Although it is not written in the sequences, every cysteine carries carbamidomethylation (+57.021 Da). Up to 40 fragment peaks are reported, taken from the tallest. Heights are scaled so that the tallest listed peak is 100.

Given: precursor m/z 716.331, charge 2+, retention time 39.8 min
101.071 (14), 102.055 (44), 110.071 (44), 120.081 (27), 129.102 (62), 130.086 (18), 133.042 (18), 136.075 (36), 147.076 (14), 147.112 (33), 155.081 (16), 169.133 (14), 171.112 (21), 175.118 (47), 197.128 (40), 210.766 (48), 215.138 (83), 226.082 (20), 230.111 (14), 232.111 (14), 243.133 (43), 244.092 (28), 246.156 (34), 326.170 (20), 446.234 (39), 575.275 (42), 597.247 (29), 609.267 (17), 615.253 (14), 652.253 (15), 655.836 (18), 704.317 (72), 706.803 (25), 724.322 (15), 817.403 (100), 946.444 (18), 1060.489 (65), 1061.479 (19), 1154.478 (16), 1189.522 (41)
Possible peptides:
#1 ELENELEEAEAR 99%
PTMs: none
Formula: C58H94N16O26
Calculated mass: 1430.6525 Da
Bonds covered: 9 of 11
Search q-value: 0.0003
Peptide ends: one end was not made by the enzyme
Annotation:
101.071 14 ?
102.055 44 a1
110.071 44 ?
120.081 27 ?
129.102 62 ?
130.086 18 ?
133.042 18 ?
136.075 36 ?
147.076 14 ?
147.112 33 ?
155.081 16 ?
169.133 14 ?
171.112 21 ?
175.118 47 y1
197.128 40 ?
210.766 48 ?
215.138 83 a2
226.082 20 int(EN-H2O)
230.111 14 ?
232.111 14 ?
243.133 43 b2
244.092 28 int(EN)
246.156 34 y2
326.170 20 ?
446.234 39 y4
575.275 42 y5
597.247 29 b5-H2O
609.267 17 ?
615.253 14 ?
652.253 15 ?
655.836 18 ?
704.317 72 y6
706.803 25 ?
724.322 15 ?
817.403 100 y7
946.444 18 y8
1060.489 65 y9
1061.479 19 ?
1154.478 16 ?
1189.522 41 y10

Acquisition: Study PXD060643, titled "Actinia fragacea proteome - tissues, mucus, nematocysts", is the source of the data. Organism of origin: Actinia fragacea. Recorded for this sample: extract: SDT buffer protein extract, trypsin digest. Protease: trypsin. For these measurements the instrument was Q Exactive HF and fragmentation was done by HCD.